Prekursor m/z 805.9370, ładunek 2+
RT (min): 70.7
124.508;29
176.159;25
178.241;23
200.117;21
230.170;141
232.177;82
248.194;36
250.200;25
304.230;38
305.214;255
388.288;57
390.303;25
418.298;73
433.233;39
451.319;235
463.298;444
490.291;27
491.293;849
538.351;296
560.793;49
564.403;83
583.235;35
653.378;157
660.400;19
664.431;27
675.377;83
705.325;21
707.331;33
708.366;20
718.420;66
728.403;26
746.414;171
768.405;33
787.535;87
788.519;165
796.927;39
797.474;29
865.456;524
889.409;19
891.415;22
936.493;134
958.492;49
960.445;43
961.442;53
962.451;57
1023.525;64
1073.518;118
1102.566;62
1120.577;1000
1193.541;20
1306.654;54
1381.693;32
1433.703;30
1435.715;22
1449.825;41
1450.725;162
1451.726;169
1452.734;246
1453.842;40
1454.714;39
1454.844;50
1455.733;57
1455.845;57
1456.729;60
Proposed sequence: [TMTpro]-WPSAPDDSK[TMTpro] (confidence 99%)
Elemental formula: C60[13C]14H113N13[15N]4O22 | Calculated monoisotopic mass: 1609.8597 Da | Intensity explained: 67% | Backbone bonds with an ion: 8 of 8 | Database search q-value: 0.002 | Protein match: PDZ and LIM domain protein 4 (PDLIM4, P50479) | Position in protein: 88-96 | Specificity: one end was not made by the enzyme
Identified fragments: 451.32 = y1+; 538.35 = y2+; 653.38 = y3+; 768.41 = y4+; 865.46 = y5+; 433.23 = y5++; 936.49 = y6+; 1023.53 = y7+; 1120.58 = y8+; 560.79 = y8++; 491.29 = b1+; 675.38 = b3+; 746.41 = b4+; 958.49 = b6+; 1073.52 = b7+; 1102.57 = y8-H2O+; 728.40 = b4-H2O+; 463.30 = a1+; 718.42 = a4+; 796.93 = parent-H2O++; 583.24 = PSAPDD internal; 305.21 = whole tag

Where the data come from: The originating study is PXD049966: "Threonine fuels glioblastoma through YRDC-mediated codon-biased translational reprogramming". In terms of species, the sample is from Homo sapiens. Experimental condition: strain: GSC456; material: glioblastoma stem cells; health: glioblastoma; fraction: 04. The protease used was trypsin. Which instrument and fragmentation? Orbitrap Fusion Lumos and HCD.